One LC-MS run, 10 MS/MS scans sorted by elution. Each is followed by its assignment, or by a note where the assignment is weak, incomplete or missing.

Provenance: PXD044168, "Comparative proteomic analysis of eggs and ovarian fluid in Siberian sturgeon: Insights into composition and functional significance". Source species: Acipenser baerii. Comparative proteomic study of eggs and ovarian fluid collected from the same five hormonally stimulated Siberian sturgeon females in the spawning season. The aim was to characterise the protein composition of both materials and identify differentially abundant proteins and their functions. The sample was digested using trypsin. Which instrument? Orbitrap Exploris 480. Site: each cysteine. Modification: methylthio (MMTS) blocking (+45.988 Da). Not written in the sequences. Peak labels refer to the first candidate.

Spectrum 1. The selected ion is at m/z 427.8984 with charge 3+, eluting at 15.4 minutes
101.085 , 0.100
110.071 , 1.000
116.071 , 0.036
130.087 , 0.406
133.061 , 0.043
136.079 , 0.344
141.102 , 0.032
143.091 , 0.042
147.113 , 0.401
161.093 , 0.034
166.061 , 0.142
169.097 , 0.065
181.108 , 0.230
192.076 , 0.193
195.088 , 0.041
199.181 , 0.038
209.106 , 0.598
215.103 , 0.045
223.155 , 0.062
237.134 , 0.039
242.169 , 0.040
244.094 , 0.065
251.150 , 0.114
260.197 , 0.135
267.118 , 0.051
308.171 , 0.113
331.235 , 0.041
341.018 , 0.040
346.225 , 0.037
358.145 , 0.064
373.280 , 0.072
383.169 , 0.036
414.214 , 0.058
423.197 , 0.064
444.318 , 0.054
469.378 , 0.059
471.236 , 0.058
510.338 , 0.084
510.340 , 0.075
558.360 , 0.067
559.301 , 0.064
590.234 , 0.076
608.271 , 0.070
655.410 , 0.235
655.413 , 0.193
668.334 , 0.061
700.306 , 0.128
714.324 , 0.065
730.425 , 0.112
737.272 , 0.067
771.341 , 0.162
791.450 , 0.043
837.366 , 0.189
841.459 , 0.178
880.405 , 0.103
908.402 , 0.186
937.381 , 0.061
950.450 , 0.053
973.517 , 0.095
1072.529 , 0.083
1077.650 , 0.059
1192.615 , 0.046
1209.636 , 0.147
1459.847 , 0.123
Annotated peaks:
* 147.113 = y1
* 260.197 = y2
* 373.280 = y3
* 510.340 = y4
* 730.425 = y6
* 973.517 = y8
* 1209.636 = y10
* 209.106 = b2
* 308.171 = b3
* 423.197 = b4
* 771.341 = b7
* 908.402 = b8
* 130.087 = y1-NH3
* 841.459 = y7-NH3
* 1192.615 = y10-NH3
* 181.108 = a2
* 880.405 = a8
* 215.103 = int VD
* 223.155 = int HL-CO
* 237.134 = int HV
* 244.094 = int DQ
* 251.150 = int HL
* 414.214 = int YHL
* 471.236 = int GYHL
* 110.071 = imm(H)
Ranked matches:
  AHVDQGYHLIK as its M+1 isotope [0.99]
Modifications: none | Monoisotopic mass: 1279.6673 Da | Bonds covered: 9 of 10 | Neutral mass: 1280.673 Da (M+1 peak) | Order not fixed by the main ion series: G6-Y7

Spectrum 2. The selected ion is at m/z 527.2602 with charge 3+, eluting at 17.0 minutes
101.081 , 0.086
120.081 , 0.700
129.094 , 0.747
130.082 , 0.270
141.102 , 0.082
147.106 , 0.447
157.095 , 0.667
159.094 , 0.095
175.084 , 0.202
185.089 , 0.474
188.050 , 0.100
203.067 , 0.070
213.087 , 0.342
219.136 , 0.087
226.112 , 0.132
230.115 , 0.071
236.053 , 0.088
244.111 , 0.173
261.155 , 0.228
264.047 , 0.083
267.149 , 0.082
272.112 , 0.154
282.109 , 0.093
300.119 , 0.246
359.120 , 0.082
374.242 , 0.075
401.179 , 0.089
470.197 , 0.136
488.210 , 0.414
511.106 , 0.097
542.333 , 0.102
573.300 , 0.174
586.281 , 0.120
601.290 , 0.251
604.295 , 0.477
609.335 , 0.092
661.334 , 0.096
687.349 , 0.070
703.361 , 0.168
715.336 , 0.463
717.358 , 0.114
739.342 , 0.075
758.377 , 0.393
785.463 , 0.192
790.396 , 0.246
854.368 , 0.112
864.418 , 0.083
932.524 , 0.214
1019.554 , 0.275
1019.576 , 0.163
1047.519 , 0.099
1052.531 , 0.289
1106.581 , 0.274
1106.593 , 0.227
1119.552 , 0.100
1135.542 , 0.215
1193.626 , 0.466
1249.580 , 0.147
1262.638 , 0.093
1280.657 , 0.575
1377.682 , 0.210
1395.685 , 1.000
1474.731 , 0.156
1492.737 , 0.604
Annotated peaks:
* 717.358 = y6
* 864.418 = y7
* 401.179 = b3
* 488.210 = b4
* 601.290 = b5
* 715.336 = b6
* 586.281 = y5-NH3
* 470.197 = b4-H2O
* 573.300 = a5
* 120.081 = imm(F)
Ranked matches:
  RDESINFNQEQAK as its M+1 isotope [0.65]
Neutral mass: 1578.759 Da (M+1 peak)

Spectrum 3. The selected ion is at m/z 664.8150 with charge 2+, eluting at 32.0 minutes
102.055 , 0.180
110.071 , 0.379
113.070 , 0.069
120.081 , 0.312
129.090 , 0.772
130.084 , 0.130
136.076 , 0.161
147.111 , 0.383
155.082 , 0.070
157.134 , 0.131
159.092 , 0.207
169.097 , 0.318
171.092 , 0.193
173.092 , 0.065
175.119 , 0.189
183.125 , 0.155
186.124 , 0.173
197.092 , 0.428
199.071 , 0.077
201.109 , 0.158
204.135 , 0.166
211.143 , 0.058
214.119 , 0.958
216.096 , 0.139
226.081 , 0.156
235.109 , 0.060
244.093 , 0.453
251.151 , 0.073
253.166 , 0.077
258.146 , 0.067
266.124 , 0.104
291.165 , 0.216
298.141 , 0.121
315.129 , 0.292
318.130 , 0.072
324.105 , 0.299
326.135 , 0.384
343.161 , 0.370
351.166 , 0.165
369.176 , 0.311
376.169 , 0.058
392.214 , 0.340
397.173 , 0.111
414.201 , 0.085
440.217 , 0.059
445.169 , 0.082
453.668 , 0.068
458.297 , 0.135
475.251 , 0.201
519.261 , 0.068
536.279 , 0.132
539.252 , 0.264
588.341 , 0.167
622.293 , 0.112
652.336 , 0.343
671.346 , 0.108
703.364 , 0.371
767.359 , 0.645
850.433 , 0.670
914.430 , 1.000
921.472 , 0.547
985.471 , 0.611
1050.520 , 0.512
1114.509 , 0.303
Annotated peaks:
* 147.111 = y1
* 204.135 = y2
* 291.165 = y3
* 392.214 = y4
* 539.252 = y5
* 652.336 = y6
* 767.359 = y7
* 914.430 = y8
* 985.471 = y9
* 1114.509 = y10
* 214.119 = b2
* 343.161 = b3
* 414.201 = b4
* 130.084 = y1-NH3
* 475.251 = y5-CH4SO
* 703.364 = y7-CH4SO
* 850.433 = y8-CH4SO
* 921.472 = y9-CH4SO
* 197.092 = b2-NH3
* 326.135 = b3-NH3
* 397.173 = b4-NH3
* 186.124 = a2
* 216.096 = int NE-CO
* 226.081 = int NE-H2O
* 244.093 = int NE
* 315.129 = int NEA
* 102.055 = imm(E)
* 120.081 = imm(F)
Ranked matches:
  VNEAFDLM[Oxidation]TSGK as its M+1 isotope [0.99]
Modifications: oxidation on M8 | Monoisotopic mass: 1326.6126 Da | Bonds covered: 10 of 11 | Neutral mass: 1327.615 Da (M+1 peak) | Order not fixed by the main ion series: V1-N2

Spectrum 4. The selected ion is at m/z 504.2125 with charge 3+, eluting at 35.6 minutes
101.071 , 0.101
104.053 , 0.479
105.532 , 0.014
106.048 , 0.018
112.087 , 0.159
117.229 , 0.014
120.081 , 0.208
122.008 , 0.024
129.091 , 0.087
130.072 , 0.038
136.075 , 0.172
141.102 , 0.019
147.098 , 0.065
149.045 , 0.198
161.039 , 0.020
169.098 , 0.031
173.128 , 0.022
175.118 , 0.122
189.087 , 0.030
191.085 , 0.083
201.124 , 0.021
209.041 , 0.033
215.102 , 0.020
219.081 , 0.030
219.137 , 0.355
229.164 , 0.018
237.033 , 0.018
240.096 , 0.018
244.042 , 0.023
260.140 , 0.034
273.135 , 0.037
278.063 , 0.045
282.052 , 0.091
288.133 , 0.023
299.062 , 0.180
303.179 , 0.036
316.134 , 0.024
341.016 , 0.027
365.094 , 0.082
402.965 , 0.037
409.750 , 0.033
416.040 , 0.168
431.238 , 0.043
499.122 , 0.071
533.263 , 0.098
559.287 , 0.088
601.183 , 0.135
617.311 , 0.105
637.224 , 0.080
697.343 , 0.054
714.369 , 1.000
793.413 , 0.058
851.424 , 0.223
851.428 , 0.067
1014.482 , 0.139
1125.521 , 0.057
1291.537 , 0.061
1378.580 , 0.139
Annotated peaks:
* 175.118 = y1
* 303.179 = y2
* 431.238 = y3
* 617.311 = y4
* 714.369 = y5
* 851.428 = y6
* 1014.482 = y7
* 1291.537 = y9
* 1378.580 = y10
* 219.081 = b2
* 697.343 = y5-NH3
* 1125.521 = y8-NH3
* 191.085 = a2
* 278.063 = int CQ
* 365.094 = int SCQ
* 101.071 = imm(Q)
* 104.053 = imm(M)
* 112.087 = imm(R-NH3)
* 136.075 = imm(Y)
Ranked matches:
  MSCQYHPWQQR as its M+1 isotope [0.99]
Modifications: only the fixed ones | Monoisotopic mass: 1508.6111 Da | Bonds covered: 9 of 10 | Neutral mass: 1509.616 Da (M+1 peak) | Order not fixed by the main ion series: C3-Q4

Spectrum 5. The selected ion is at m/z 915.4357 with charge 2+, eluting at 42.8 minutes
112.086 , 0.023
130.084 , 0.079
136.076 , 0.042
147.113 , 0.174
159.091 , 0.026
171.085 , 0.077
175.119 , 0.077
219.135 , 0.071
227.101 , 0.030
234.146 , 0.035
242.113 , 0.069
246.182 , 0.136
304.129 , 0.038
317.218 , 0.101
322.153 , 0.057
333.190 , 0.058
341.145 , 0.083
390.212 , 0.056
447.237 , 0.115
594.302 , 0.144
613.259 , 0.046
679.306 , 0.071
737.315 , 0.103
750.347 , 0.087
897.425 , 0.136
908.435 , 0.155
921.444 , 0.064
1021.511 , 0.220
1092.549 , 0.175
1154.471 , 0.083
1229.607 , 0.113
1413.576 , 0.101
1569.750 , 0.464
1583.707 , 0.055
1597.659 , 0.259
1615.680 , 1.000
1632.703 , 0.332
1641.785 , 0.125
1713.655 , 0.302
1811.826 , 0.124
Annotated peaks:
* 147.113 = y1
* 246.182 = y2
* 317.218 = y3
* 908.435 = y9
* 1021.511 = y10
* 1092.549 = y11
* 1229.607 = y12
* 1569.750 = y15
* 737.315 = b7
* 921.444 = b9
* 1413.576 = b14
* 1583.707 = b16
* 130.084 = y1-NH3
* 242.113 = b3-H2O
* 341.145 = int PEN
Ranked matches:
  STAPENHALSAACNVAVK as its M+1 isotope [0.99]
Modifications: only the fixed ones | Monoisotopic mass: 1827.8608 Da | Bonds covered: 9 of 17 | Neutral mass: 1828.857 Da (M+1 peak) | Order not fixed by the main ion series: S1-A3, P4-N6, S10-N14

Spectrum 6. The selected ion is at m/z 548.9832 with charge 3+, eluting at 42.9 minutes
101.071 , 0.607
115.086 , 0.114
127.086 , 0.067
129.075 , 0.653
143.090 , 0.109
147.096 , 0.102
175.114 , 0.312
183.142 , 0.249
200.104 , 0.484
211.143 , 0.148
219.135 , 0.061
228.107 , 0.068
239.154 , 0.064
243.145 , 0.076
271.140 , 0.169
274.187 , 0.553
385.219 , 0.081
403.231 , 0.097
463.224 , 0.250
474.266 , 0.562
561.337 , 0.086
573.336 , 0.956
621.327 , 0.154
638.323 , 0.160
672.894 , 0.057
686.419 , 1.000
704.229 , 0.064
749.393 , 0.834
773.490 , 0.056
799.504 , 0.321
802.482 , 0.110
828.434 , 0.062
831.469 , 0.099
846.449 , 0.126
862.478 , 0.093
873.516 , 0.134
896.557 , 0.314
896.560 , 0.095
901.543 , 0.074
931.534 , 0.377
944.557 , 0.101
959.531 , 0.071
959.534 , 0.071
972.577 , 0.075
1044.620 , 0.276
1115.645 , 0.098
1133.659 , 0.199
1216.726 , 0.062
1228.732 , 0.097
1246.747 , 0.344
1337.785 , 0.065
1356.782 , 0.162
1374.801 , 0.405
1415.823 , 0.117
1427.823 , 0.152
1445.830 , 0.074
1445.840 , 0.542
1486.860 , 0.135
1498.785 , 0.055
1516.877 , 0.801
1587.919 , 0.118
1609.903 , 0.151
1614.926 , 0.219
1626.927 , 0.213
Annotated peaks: nothing assigned
Ranked matches: unassigned
Neutral mass: 1643.928 Da

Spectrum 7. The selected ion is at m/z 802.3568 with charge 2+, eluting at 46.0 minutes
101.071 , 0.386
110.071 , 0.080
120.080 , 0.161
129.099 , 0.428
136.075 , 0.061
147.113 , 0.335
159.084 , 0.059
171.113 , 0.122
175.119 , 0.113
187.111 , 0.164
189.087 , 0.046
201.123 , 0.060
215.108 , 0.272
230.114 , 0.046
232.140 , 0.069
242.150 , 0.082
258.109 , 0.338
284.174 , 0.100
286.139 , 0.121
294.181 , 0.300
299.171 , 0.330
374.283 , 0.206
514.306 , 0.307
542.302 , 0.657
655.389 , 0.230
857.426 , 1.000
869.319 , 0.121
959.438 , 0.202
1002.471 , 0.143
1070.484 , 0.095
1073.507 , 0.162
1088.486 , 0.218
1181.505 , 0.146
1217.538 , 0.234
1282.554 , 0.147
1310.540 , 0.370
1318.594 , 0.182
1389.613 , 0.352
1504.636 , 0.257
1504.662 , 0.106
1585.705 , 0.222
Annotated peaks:
* 147.113 = y1
* 294.181 = y2
* 959.438 = y8
* 1088.486 = y9
* 1217.538 = y10
* 1318.594 = y11
* 1389.613 = y12
* 1504.636 = y13
* 286.139 = b3
* 869.319 = b8
* 1181.505 = b11
* 1310.540 = b12
* 1070.484 = y9-H2O
* 187.111 = a2
* 101.071 = imm(Q)
* 120.080 = imm(F)
Ranked matches:
  VDATEESDLAQEFK and a sodium ion in place of a proton (+21.982 Da), position not fixed by the fragments [0.90]
Neutral mass: 1602.699 Da

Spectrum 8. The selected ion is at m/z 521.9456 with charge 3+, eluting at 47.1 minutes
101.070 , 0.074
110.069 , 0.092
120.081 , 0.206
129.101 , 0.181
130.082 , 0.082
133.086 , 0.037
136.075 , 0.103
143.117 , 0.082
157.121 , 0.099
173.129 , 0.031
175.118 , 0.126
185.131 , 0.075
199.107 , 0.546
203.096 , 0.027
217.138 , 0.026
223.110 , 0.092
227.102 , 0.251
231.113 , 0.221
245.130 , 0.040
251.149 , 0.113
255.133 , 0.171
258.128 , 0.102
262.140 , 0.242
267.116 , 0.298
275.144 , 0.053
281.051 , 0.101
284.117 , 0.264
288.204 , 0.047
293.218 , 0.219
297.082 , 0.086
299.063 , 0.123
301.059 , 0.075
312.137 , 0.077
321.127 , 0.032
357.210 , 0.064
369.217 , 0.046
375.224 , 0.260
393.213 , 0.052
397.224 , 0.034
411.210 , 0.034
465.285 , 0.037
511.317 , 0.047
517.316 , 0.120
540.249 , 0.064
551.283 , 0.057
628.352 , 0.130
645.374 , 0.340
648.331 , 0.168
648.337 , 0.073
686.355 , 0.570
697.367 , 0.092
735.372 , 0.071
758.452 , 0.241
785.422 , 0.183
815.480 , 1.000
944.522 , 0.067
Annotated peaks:
* 551.283 = y4
* 648.337 = y5
* 735.372 = y6
* 251.149 = b2
* 465.285 = b4
* 628.352 = b5
* 129.101 = y1-H2O
* 648.331 = y11-NH3++
* 697.367 = b6-H2O
* 101.070 = imm(Q)
* 110.069 = imm(H)
* 120.081 = imm(F)
* 136.075 = imm(Y)
Ranked matches:
  HIITYSLSPFEQK as its M+1 isotope [0.85]
Modifications: none | Monoisotopic mass: 1561.8140 Da | Bonds covered: 6 of 12 | Neutral mass: 1562.815 Da (M+1 peak) | Order not fixed by the main ion series: H1-I2, I3-T4, S6-L7, F10-K13

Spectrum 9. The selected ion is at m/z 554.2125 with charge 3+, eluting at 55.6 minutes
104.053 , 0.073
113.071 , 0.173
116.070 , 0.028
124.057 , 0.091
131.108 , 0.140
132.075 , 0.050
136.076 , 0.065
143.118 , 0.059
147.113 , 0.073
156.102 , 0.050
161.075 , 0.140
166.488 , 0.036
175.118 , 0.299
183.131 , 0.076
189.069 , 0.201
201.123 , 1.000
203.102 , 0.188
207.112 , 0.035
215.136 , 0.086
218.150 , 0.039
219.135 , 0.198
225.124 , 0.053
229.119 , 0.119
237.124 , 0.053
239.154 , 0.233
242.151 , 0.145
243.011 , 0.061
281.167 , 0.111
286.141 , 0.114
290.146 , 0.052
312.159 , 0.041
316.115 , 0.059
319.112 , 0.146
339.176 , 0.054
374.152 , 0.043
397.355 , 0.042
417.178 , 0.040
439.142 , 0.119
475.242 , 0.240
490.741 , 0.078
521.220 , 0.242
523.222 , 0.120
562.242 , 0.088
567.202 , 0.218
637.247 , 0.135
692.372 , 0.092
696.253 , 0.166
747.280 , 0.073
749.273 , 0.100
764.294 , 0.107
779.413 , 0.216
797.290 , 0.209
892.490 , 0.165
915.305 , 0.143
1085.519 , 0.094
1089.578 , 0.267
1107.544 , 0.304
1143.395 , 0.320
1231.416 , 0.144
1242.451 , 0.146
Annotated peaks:
* 175.118 = y1
* 290.146 = y2
* 1242.451 = y9
* 229.119 = b2
* 286.141 = b3
* 417.178 = b4
* 201.123 = a2
* 104.053 = imm(M)
Ranked matches:
  VEGMCEEEMREDR as its M+2 isotope [0.45]
Neutral mass: 1659.616 Da (M+2 peak)

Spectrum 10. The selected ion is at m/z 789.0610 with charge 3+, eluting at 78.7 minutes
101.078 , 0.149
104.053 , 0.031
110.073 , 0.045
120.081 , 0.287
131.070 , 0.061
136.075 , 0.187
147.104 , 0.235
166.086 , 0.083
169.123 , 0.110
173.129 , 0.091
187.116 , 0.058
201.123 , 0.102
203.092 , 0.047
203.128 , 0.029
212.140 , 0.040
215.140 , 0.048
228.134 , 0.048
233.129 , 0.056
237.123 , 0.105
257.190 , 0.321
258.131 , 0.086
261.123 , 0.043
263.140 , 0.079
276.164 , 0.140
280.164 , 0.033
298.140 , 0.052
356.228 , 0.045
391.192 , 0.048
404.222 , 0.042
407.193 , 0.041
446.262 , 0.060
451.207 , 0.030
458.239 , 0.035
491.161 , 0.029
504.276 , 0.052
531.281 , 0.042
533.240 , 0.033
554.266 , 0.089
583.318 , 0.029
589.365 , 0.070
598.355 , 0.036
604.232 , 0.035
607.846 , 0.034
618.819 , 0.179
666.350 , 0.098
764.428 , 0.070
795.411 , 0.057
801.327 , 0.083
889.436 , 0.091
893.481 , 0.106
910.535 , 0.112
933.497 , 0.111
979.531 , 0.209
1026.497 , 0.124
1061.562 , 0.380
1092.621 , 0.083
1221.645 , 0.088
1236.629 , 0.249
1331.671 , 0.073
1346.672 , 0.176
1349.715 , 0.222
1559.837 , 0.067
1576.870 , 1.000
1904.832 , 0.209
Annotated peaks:
* 276.164 = y2
* 391.192 = y3
* 504.276 = y4
* 764.428 = y6
* 893.481 = y7
* 1061.562 = y9
* 531.281 = y9++
* 120.081 = imm(F)
Ranked matches:
  VSGPGLTEGQTFEPAEFIIDTR as its M+1 isotope [0.85]
Modifications: none | Monoisotopic mass: 2363.1645 Da | Bonds covered: 6 of 21 | Neutral mass: 2364.161 Da (M+1 peak) | Order not fixed by the main ion series: V1-E13, P14-A15, F17-I18, T21-R22